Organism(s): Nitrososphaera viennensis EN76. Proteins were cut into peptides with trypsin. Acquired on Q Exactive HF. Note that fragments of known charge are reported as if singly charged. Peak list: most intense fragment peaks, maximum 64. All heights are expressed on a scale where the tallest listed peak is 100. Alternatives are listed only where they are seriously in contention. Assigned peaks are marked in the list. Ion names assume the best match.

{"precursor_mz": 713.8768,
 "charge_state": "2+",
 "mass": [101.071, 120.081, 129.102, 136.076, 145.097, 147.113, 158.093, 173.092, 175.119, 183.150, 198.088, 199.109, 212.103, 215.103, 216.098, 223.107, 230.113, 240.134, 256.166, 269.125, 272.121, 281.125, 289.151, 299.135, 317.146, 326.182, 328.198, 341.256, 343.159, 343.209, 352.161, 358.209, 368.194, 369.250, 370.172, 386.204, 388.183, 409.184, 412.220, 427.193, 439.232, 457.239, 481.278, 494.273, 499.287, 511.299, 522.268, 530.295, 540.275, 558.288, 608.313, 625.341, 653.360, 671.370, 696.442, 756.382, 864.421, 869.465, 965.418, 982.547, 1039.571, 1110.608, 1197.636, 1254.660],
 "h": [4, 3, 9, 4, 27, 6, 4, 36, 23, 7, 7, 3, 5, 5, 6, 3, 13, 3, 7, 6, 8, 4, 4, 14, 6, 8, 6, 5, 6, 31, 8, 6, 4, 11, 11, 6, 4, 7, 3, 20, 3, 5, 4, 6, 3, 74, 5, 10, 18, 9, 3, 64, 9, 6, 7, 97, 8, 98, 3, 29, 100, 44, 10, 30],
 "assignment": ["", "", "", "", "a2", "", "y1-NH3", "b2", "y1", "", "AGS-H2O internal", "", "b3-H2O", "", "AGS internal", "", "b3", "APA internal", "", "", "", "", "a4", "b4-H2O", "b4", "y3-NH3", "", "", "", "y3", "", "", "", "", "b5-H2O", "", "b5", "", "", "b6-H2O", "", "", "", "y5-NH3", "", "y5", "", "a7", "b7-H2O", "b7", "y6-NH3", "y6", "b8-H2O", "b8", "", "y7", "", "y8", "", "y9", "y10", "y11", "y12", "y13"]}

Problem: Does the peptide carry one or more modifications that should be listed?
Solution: The answer is no.

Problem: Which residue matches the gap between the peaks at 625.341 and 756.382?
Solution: The gap comes to 131.041. The residue that fits is methionine (M), residue mass 131.040.

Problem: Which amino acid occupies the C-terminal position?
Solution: Arginine, i.e. R.

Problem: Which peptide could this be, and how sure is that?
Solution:
- TAGSAGLLMNPAPAR | 99%

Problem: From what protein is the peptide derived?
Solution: Peptide/opine/nickel ABC uptake transporter, substrate-binding protein (NVIE_016160, A0A060HK31), residues 103 to 117.